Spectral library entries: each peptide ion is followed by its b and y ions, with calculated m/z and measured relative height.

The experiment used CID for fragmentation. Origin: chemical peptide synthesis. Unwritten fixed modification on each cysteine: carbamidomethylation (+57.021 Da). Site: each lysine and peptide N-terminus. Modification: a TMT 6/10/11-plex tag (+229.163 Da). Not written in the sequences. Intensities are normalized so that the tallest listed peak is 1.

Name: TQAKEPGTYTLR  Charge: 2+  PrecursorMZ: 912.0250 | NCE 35
  288.203 = 0.01 (y2)
  331.218 = 0.04 (b1)
  389.251 = 0.02 (y3)
  459.276 = 0.06 (b2)
  530.314 = 0.06 (b3)
  552.314 = 0.03 (y4)
  557.337 = 0.01 (b6²⁺)
  636.372 = 0.07 (b8²⁺)
  647.372 = 0.03 (y9²⁺)
  653.362 = 0.02 (y5)
  682.890 = 0.06 (y10²⁺)
  710.383 = 0.04 (y6)
  717.903 = 0.10 (b9²⁺)
  746.920 = 0.12 (y11²⁺)
  768.427 = 0.15 (b10²⁺)
  807.436 = 1.00 (y7)
  824.969 = 0.25 (b11²⁺)
  887.571 = 0.23 (b4)
  936.479 = 0.10 (y8)
  1016.614 = 0.83 (b5)
  1113.667 = 0.01 (b6)
  1170.688 = 0.02 (b7)
  1271.736 = 0.02 (b8)
  1293.736 = 0.07 (y9)
  1364.774 = 0.07 (y10)
  1434.799 = 0.02 (b9)
  1492.832 = 0.06 (y11)
  1535.847 = 0.03 (b10)
  1648.931 = 0.09 (b11)

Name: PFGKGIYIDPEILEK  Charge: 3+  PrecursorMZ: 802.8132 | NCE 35
  376.276 = 0.05 (y1)
  444.789 = 0.01 (b4²⁺)
  473.300 = 0.02 (b5²⁺)
  474.291 = 0.01 (b2)
  505.318 = 0.04 (y2)
  529.842 = 0.08 (b6²⁺)
  531.313 = 0.01 (b3)
  611.373 = 0.08 (b7²⁺)
  618.402 = 0.06 (y3)
  667.915 = 0.05 (b8²⁺)
  725.429 = 1.00 (b9²⁺)
  731.486 = 0.05 (y4)
  759.934 = 0.02 (y11²⁺)
  773.955 = 0.02 (b10²⁺)
  838.477 = 0.06 (b11²⁺)
  860.529 = 0.01 (y5)
  895.019 = 0.05 (b12²⁺)
  951.561 = 0.03 (b13²⁺)
  957.582 = 0.57 (y6)
  967.074 = 0.02 (y13²⁺)
  1016.082 = 0.02 (b14²⁺)
  1072.609 = 0.04 (y7)
  1185.693 = 0.02 (y8)
  1221.740 = 0.02 (b7)
  1348.756 = 0.01 (y9)
  1449.851 = 0.03 (b9)

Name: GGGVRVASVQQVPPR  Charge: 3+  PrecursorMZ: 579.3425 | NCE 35
  175.119 = 0.07 (y1)
  272.172 = 0.04 (y2)
  287.192 = 0.02 (b1)
  328.706 = 0.26 (b5²⁺)
  344.213 = 0.01 (b2)
  369.224 = 0.52 (y3)
  378.240 = 0.03 (b6²⁺)
  401.235 = 0.07 (b3)
  413.758 = 0.07 (b7²⁺)
  457.274 = 0.12 (b8²⁺)
  468.293 = 0.15 (y4)
  491.277 = 0.03 (y9²⁺)
  500.303 = 0.14 (b4)
  506.809 = 0.17 (b9²⁺)
  540.812 = 0.04 (y10²⁺)
  570.838 = 0.37 (b10²⁺)
  596.352 = 0.13 (y5)
  618.862 = 0.03 (y11²⁺)
  634.867 = 1.00 (b11²⁺)
  656.404 = 0.02 (b5)
  668.396 = 0.04 (y12²⁺)
  684.401 = 0.81 (b12²⁺)
  696.907 = 0.03 (y13²⁺)
  724.410 = 0.19 (y6)
  725.418 = 0.14 (y14²⁺)
  732.928 = 0.07 (b13²⁺)
  755.473 = 0.06 (b6)
  781.454 = 0.13 (b14²⁺)
  823.478 = 0.07 (y7)
  826.510 = 0.01 (b7)
  910.510 = 0.10 (y8)
  913.542 = 0.01 (b8)
  981.548 = 0.07 (y9)
  1012.610 = 0.01 (b9)
  1080.616 = 0.12 (y10)
  1140.669 = 0.02 (b10)
  1268.727 = 0.01 (b11)
  1367.796 = 0.02 (b12)